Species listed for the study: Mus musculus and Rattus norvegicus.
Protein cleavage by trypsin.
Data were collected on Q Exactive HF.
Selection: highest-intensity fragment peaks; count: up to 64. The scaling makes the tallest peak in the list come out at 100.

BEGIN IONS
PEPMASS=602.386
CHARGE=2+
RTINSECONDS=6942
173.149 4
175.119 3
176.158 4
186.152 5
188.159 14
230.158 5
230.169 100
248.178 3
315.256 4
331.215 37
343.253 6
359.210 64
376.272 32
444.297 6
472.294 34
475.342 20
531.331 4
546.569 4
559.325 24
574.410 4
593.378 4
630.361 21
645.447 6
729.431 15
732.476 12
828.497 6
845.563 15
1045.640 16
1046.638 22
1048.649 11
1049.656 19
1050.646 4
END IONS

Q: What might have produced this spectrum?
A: [TMT6plex]-ELSAVVK[TMT6plex]
Confidence: 99%

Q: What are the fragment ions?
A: 230.169 = tag ion, 331.215 = a1, 359.210 = b1, 376.272 = y1, 444.297 = a2, 472.294 = b2, 475.342 = y2, 531.331 = a3, 559.325 = b3, 574.410 = y3, 593.378 = prec-H2O 2+, 630.361 = b4, 645.447 = y4, 729.431 = b5, 732.476 = y5, 828.497 = b6, 845.563 = y6

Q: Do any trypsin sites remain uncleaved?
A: No, none.